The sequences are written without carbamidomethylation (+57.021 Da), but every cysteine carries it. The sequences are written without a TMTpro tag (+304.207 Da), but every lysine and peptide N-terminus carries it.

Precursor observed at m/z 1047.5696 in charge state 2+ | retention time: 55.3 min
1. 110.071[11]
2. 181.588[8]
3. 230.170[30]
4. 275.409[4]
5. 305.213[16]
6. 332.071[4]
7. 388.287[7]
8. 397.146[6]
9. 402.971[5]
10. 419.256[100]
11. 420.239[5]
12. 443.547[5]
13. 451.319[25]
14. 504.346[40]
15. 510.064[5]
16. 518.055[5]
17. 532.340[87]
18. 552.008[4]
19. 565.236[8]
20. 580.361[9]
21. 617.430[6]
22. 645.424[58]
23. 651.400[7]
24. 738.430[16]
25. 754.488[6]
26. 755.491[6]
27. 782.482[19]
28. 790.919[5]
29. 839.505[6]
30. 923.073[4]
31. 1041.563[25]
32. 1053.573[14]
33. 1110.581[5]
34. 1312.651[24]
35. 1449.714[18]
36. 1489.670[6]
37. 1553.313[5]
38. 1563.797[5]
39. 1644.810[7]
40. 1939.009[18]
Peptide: NIIHGSDSVESAEK - confident
Modified residues: only the fixed ones | Chemical formula: C77[13C]14H150N20[15N]4O31 | Monoisotopic mass: 2093.1250 Da | Bonds covered: 10 of 13 | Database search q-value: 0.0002
Fragment ions:
- y1, 451.319
- y2, 580.361
- y3, 651.400
- y4, 738.430
- y7, 1053.573
- y10, 1312.651
- y11, 1449.714
- b1, 419.256
- b2, 532.340
- b3, 645.424
- b4, 782.482
- b5, 839.505
- b7, 1041.563
- b8-H2O, 1110.581
- a2, 504.346
- a3, 617.430
- a4, 754.488
- internal HGSD, 397.146
- imm(H), 110.071
- intact tag, 305.213

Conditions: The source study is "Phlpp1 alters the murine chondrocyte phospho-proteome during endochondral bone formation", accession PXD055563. The sample originates from Mus musculus. Cell lysis in SDS/TEAB, S-trap trypsin digestion, TMTpro labelling, basic pH fractionation into 12 concatenated fractions; part analysed as total proteome, rest Fe-NTA phosphopeptide enriched; nanoLC C18 120 min gradient, Orbitrap Eclipse DDA. Sample conditions: material: chondrocytes; extract: total protein (unenriched); fraction: 11. The protein sample was treated with trypsin for digestion.